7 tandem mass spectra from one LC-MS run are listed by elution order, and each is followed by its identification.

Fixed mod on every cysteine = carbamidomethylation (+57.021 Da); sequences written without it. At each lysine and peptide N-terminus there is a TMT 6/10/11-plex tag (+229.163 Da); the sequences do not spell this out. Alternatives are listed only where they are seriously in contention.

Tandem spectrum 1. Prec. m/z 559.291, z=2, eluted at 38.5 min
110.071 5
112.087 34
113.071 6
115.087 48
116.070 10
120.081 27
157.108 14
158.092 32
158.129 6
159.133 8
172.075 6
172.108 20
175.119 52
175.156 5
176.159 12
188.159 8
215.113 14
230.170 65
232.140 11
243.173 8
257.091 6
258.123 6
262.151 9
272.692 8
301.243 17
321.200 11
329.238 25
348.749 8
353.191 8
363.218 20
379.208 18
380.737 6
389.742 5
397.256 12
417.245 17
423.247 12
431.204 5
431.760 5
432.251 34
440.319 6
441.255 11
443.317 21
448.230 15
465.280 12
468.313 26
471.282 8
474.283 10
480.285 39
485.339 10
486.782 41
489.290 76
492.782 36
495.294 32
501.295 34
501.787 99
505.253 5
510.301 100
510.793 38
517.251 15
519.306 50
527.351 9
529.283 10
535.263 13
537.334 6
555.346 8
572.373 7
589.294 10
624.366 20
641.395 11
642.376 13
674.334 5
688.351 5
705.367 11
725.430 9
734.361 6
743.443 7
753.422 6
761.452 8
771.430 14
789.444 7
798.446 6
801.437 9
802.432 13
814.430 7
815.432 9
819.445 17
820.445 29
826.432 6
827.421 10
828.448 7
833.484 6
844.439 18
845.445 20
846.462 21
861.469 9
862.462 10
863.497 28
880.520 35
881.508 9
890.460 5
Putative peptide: VRSS[Phospho]FGR
ID confidence: 99%
Measured neutral mass: 1116.567 Da
Residues the ladder does not order: none
What each peak is: 112.087 [imm. R-NH3], 120.081 [imm. F], 157.108 [y1-H2O], 158.092 [y1-NH3], 175.119 [y1], 215.113 [y2-NH3], 230.170 [tag ion], 232.140 [y2], 301.243 [a1], 321.200 [b4-H3PO4 2+], 329.238 [b1], 379.208 [y3], 423.247 [b6-H3PO4 2+], 448.230 [y4-H3PO4], 468.313 [b2-NH3], 485.339 [b2], 510.301 [parent-H3PO4 2+], 535.263 [y5-H3PO4], 555.346 [b3-NH3], 572.373 [b3], 641.395 [b4-H3PO4]

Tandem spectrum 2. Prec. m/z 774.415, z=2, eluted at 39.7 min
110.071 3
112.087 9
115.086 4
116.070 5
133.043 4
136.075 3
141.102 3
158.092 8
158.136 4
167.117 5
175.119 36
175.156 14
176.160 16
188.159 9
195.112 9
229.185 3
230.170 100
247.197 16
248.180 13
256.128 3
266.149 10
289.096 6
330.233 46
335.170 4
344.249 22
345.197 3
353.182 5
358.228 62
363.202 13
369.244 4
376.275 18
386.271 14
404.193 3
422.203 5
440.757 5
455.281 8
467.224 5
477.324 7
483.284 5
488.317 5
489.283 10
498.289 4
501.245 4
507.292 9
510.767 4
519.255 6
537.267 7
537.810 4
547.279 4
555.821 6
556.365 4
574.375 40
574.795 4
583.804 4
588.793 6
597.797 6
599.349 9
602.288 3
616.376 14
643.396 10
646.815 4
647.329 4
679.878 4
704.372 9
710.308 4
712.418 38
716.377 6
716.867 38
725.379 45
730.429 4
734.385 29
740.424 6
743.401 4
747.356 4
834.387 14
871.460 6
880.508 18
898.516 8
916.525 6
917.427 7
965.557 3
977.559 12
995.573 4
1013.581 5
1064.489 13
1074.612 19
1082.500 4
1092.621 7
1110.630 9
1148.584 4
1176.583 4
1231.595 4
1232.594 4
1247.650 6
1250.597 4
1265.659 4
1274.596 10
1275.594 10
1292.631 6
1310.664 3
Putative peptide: QPPPASS[Phospho]PTK
ID confidence: 85%
Alternative assignments: QPPPAS[Phospho]SPTK [15%]
The doubt is over which residue is modified.
Measured neutral mass: 1546.815 Da
Residues the ladder does not order: P3-S7
What each peak is for the first candidate: 230.170 [tag ion], 256.128 [int(PAS)], 266.149 [int(PPA)], 330.233 [a1], 353.182 [int(PPAS)], 358.228 [b1], 363.202 [int(PPPA)], 376.275 [y1], 455.281 [b2], 477.324 [y2], 498.289 [y8-H3PO4 2+], 547.279 [y8 2+], 556.365 [y3-H2O], 574.375 [y3], 643.396 [y4-H3PO4], 730.429 [y5-H3PO4], 898.516 [y7-H3PO4], 995.573 [y8-H3PO4], 1092.621 [y9-H3PO4]

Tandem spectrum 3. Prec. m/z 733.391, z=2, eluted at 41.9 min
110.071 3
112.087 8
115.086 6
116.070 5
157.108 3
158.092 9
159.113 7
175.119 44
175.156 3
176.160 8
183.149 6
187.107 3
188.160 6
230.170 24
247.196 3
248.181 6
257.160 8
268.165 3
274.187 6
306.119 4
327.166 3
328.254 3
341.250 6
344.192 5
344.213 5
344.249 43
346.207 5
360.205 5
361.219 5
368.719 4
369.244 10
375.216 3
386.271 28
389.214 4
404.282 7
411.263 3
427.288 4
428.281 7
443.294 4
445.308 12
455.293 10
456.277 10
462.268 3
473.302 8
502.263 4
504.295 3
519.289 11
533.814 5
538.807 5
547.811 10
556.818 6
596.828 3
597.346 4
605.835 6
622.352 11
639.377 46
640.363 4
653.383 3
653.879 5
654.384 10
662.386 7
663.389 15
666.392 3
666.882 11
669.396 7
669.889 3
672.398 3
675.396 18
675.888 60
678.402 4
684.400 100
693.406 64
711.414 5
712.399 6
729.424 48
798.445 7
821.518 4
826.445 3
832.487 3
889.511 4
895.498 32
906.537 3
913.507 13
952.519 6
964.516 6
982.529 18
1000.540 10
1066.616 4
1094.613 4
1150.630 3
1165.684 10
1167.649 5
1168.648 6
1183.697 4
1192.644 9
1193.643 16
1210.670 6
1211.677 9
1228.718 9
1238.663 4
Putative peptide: RSPS[Phospho]PLGTSVR
ID confidence: 99%
Measured neutral mass: 1464.767 Da
Residues the ladder does not order: P3-S4, P5-L6
What each peak is: 112.087 [imm. R-NH3], 157.108 [y1-H2O], 158.092 [y1-NH3], 159.113 [int(SV-CO)], 175.119 [y1], 187.107 [int(SV)], 230.170 [tag ion], 257.160 [y2-NH3], 268.165 [int(PLG)], 274.187 [y2], 344.192 [y3-NH3], 361.219 [y3], 368.719 [b5-H3PO4 2+], 386.271 [b1], 445.308 [a2], 455.293 [b2-H2O], 456.277 [b2-NH3], 462.268 [y4], 473.302 [b2], 502.263 [y5-NH3], 504.295 [b8-H3PO4 2+], 519.289 [y5], 547.811 [b9-H3PO4 2+], 597.346 [b10-H3PO4 2+], 639.377 [b4-H3PO4], 684.400 [parent-H3PO4 2+], 711.414 [y7-H2O], 712.399 [y7-NH3], 729.424 [y7], 798.445 [y8-H3PO4], 895.498 [y9-H3PO4], 906.537 [b7-H3PO4], 982.529 [y10-H3PO4], 1094.613 [b9-H3PO4]

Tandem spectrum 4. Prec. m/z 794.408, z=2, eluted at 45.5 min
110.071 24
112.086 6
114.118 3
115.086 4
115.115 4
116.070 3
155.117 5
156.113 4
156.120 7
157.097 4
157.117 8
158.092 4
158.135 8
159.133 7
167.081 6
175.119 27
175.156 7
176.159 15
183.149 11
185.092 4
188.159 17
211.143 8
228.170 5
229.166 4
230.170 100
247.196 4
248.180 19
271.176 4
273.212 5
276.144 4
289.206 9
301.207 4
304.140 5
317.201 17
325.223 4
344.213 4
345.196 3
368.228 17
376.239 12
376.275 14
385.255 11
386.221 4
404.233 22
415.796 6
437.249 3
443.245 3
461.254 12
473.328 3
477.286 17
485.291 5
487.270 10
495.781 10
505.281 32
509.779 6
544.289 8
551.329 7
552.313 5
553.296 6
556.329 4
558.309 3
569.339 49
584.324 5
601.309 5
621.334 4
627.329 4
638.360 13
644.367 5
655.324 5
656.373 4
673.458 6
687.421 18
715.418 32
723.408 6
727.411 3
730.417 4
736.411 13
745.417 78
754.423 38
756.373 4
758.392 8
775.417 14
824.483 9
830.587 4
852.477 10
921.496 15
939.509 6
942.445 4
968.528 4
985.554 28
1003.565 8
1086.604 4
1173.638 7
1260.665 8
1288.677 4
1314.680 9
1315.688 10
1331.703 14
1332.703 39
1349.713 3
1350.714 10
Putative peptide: SSTPLHS[Phospho]PSPIR
ID confidence: 99%
Measured neutral mass: 1586.801 Da
Residues the ladder does not order: P4-L5, P8-S9, P10-I11
What each peak is: 110.071 [imm. H], 112.086 [imm. R-NH3], 157.097 [int(PS-CO)], 158.092 [y1-NH3], 167.081 [int(PS-H2O)], 175.119 [y1], 183.149 [int(PL-CO)], 185.092 [int(PS)], 211.143 [int(PL)], 230.170 [tag ion], 271.176 [y2-NH3], 289.206 [a1], 317.201 [b1], 368.228 [y3-NH3], 376.239 [a2], 385.255 [y3], 386.221 [b2-H2O], 404.233 [b2], 461.254 [b7-H3PO4 2+], 477.286 [a3], 487.270 [b3-H2O], 505.281 [b3], 509.779 [b8-H3PO4 2+], 551.329 [y5-H2O], 552.313 [y5-NH3], 553.296 [b9-H3PO4 2+], 569.339 [y5], 584.324 [b4-H2O], 638.360 [y6-H3PO4], 687.421 [a5], 715.418 [b5], 745.417 [parent-H3PO4 2+], 775.417 [y7-H3PO4], 824.483 [a6], 852.477 [b6], 921.496 [b7-H3PO4], 985.554 [y9-H3PO4], 1086.604 [y10-H3PO4], 1173.638 [y11-H3PO4]

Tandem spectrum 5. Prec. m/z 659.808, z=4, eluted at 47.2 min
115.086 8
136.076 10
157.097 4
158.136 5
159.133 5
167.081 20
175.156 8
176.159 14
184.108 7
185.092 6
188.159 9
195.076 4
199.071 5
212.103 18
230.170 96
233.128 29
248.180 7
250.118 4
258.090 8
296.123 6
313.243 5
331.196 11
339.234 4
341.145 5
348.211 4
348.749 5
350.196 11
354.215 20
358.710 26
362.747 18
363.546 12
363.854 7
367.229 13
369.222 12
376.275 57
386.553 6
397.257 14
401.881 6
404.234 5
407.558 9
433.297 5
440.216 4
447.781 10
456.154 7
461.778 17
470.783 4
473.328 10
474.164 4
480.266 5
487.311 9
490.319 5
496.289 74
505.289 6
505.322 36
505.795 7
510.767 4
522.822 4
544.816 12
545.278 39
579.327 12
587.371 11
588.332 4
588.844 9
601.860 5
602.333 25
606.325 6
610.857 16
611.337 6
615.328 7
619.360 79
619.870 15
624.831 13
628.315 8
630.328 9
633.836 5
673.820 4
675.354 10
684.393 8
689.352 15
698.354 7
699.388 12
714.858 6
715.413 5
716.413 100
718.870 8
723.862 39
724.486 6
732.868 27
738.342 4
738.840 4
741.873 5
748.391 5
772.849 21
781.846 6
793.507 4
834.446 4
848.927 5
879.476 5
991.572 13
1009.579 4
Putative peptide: HKS[Phospho]ES[Phospho]PCESPYPNEK
ID confidence: 90%
Alternative assignments: HKS[Phospho]ESPCES[Phospho]PYPNEK [5%]
The doubt is over which residue is modified.
Measured neutral mass: 2635.203 Da
Residues the ladder does not order: S3-E4, S5-P10
What each peak is for the first candidate: 136.076 [imm. Y], 230.170 [tag ion], 339.234 [a1], 341.145 [int(PNE)], 350.196 [y4-NH3 2+], 358.710 [y4 2+], 362.747 [b2 2+], 367.229 [b1], 376.275 [y1], 397.257 [b3-H3PO4 2+], 461.778 [b4-H3PO4 2+], 474.164 [int(PCES)], 487.311 [y2-H2O], 505.322 [y2], 510.767 [b4 2+], 545.278 [b5-H3PO4 2+], 602.333 [y3-NH3], 619.360 [y3], 673.820 [b7-H3PO4 2+], 699.388 [y4-NH3], 716.413 [y4], 724.486 [b2], 738.342 [b8-H3PO4 2+], 738.840 [b8-H3PO4 2+ isotope], 793.507 [b3-H3PO4], 879.476 [y5]

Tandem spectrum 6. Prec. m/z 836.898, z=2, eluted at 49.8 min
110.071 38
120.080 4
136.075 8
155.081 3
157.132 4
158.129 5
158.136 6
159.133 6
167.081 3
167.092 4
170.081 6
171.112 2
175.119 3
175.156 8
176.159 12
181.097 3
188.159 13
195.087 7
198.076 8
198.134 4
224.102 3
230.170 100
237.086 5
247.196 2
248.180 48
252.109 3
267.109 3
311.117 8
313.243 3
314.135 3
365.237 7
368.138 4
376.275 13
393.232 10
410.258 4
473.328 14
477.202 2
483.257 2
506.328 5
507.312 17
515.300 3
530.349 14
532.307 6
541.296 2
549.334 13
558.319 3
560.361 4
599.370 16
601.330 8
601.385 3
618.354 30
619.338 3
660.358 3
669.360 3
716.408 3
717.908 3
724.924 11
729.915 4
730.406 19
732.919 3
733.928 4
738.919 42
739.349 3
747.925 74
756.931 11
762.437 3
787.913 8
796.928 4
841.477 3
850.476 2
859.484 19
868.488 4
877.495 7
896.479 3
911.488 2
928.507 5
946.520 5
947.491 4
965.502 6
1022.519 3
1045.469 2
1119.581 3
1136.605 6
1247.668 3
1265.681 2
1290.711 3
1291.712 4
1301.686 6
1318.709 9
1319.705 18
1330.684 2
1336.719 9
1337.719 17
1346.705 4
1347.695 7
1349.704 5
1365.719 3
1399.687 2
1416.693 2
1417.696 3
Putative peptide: YRS[Phospho]PYS[Phospho]GPK
ID confidence: 98%
Measured neutral mass: 1671.781 Da
Residues the ladder does not order: S3-S6
What each peak is: 136.075 [imm. Y], 230.170 [tag ion], 365.237 [a1], 376.275 [y1], 393.232 [b1], 473.328 [y2], 530.349 [y3], 532.307 [b2-NH3], 549.334 [b2], 599.370 [y4-H3PO4], 618.354 [b3-H3PO4], 762.437 [y5-H3PO4], 787.913 [parent-H3PO4 2+], 859.484 [y6-H3PO4], 1045.469 [b6-H3PO4]

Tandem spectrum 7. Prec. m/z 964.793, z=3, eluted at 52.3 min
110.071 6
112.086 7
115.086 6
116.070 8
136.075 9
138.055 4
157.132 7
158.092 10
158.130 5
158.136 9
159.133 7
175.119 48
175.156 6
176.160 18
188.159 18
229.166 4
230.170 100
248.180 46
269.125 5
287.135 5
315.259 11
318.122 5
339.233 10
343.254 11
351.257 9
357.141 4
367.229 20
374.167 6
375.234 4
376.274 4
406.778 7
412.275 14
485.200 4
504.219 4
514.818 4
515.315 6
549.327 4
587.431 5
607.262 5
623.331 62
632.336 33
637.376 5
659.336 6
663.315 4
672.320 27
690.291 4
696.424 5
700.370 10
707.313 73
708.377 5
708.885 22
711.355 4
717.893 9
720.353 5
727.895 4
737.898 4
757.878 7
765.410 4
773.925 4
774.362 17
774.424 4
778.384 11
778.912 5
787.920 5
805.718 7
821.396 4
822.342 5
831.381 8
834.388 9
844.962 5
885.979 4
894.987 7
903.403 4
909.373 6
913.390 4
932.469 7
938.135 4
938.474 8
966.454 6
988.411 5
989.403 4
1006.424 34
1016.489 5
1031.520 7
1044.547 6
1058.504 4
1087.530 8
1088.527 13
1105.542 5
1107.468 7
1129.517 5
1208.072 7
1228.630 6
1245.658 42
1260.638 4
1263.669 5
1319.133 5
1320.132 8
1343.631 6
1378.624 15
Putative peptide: KRS[Phospho]SECLDGTLTPSDGQSMER
ID confidence: 90%
Alternative assignments: KRSS[Phospho]ECLDGTLTPSDGQSMER [5%]
The doubt is over which residue is modified.
Measured neutral mass: 2891.357 Da
Residues the ladder does not order: R2-D8, G9-L11, G16-E20
What each peak is for the first candidate: 112.086 [imm. R-NH3], 158.092 [y1-NH3], 175.119 [y1], 230.170 [tag ion], 287.135 [y2-NH3], 357.141 [int(PSDG)], 406.778 [b3-H3PO4 2+], 485.200 [int(PSDGQ)], 504.219 [y4-H2O], 514.818 [b5-H3PO4 2+], 587.431 [b1], 690.291 [y6-NH3], 707.313 [y6], 708.885 [b8-H3PO4 2+], 757.878 [b8 2+], 787.920 [b10-H3PO4 2+], 822.342 [y7], 894.987 [b12-H3PO4 2+], 909.373 [y8], 988.411 [y9-H2O], 989.403 [y9-NH3], 1006.424 [y9], 1044.547 [b15-H3PO4 2+], 1107.468 [y10], 1378.624 [y13]

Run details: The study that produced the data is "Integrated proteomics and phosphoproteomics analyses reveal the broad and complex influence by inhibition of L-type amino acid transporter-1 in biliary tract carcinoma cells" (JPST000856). The sample analysed here came from Homo sapiens. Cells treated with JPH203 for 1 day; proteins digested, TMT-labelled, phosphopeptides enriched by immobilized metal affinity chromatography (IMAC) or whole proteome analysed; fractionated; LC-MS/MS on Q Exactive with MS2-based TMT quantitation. Experimental condition: strain: KKU-213; material: biliary tract cancer cells; extract: IMAC phosphopeptide enrichment. For digestion, trypsin was used. Tandem mass spectra were obtained on Q Exactive.